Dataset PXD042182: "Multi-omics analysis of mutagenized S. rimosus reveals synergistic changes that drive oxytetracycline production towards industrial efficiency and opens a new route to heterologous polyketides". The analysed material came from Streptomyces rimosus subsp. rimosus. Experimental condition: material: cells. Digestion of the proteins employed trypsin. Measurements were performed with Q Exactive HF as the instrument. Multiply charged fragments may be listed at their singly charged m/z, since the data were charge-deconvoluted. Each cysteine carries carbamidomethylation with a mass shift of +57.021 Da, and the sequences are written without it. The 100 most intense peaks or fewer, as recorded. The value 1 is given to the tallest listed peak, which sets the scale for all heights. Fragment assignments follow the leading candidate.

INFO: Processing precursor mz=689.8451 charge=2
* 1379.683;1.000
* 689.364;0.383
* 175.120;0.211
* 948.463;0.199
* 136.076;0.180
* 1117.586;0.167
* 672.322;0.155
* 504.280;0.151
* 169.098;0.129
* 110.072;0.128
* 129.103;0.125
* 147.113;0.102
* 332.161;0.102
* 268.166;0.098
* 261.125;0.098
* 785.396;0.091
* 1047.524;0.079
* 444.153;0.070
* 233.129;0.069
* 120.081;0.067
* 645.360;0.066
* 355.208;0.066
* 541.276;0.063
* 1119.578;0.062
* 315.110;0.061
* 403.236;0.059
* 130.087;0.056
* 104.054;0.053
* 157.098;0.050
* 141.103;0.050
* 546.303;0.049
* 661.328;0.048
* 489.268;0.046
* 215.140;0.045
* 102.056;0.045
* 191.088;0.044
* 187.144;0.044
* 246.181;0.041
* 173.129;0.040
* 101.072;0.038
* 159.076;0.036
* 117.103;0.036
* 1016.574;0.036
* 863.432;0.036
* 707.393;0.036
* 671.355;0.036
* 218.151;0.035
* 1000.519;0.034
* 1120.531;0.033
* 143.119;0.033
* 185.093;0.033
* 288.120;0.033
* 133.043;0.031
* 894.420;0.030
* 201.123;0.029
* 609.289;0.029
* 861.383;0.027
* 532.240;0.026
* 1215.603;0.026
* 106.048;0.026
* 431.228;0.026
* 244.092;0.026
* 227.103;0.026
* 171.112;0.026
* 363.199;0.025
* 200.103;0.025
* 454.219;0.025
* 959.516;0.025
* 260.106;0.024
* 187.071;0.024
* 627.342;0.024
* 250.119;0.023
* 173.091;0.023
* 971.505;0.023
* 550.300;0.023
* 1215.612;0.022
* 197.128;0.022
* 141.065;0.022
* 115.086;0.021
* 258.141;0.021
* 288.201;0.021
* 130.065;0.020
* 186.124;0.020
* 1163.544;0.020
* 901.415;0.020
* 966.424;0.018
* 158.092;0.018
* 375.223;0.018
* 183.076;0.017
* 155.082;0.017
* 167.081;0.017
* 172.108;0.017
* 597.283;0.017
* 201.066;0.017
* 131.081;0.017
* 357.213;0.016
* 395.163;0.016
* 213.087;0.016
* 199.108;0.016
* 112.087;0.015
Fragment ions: 147.113: y(1) +K | 218.151: y(2) +A | 355.208: y(3) +H | 541.276: y(5) +GE | 672.322: y(6) +M | 785.396: y(7) +L | 948.463: y(8) +Y | 1047.524: y(9) +V | 1215.612: y(11) +PA | 261.125: b(2) +YP | 332.161: b(3) +A | 431.228: b(4) +V | 129.103: y(1)-H2O | 130.087: y(1)-NH3 | 201.123: y(2)-NH3 | 233.129: a(2) | 403.236: a(4) | 268.166: int PAV | 102.056: imm. E | 104.054: imm. M | 110.072: imm. H | 136.076: imm. Y
Leading candidate: YPAVYLMGEHAK
Confidence in the match: confident
Not ruled out: none found
Monoisotopic mass: 1377.6751 Da | Share of listed intensity explained: 31% | Cleavages seen: 10 of 11 | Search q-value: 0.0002 | Protein: FeS cluster assembly protein SufB (sufB, A0ABY3Z8R3) | Neutral mass: 1377.676 Da | Order not fixed by the main ion series: G8-E9